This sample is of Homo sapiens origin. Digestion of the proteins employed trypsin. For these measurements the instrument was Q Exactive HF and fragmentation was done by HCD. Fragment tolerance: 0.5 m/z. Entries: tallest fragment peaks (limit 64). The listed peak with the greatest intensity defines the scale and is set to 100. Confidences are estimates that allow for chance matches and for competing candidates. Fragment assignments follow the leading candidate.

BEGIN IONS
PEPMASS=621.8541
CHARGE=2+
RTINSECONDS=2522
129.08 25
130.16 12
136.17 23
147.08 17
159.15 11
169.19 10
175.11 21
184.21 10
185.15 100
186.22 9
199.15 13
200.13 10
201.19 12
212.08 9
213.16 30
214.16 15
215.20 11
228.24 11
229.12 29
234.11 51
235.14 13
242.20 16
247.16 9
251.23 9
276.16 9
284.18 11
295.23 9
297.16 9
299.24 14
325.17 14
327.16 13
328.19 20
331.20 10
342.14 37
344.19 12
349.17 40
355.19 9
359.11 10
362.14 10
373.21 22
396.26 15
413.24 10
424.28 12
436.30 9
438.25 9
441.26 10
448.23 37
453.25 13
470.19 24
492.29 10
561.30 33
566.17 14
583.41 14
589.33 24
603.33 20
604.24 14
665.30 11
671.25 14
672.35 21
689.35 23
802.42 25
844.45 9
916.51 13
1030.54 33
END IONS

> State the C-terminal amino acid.
Lysine (K)

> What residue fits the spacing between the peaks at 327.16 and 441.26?
With a residue mass of 114.04, asparagine (N) matches the gap of 114.10.

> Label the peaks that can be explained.
  147.08 y1+
  234.11 y2+
  349.17 y3+
  448.23 y4+
  561.30 y5+
  689.35 y6+
  802.42 y7+
  916.51 y8+
  1030.54 y9+
  213.16 b2+
  327.16 b3+
  441.26 b4+
  129.08 y1-H2O+
  672.35 y6-NH3+
  424.28 b4-NH3+
  665.30 b6-NH3+
  185.15 a2+
  299.24 a3+
  413.24 a4+

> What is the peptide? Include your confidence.
LVNNLQIVDSK (0.99)

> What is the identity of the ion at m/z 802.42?
The peak at m/z 802.42 is assigned to y7+, which represents the last 7 residues (LQIVDSK), charge 1+.

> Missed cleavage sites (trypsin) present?
None present.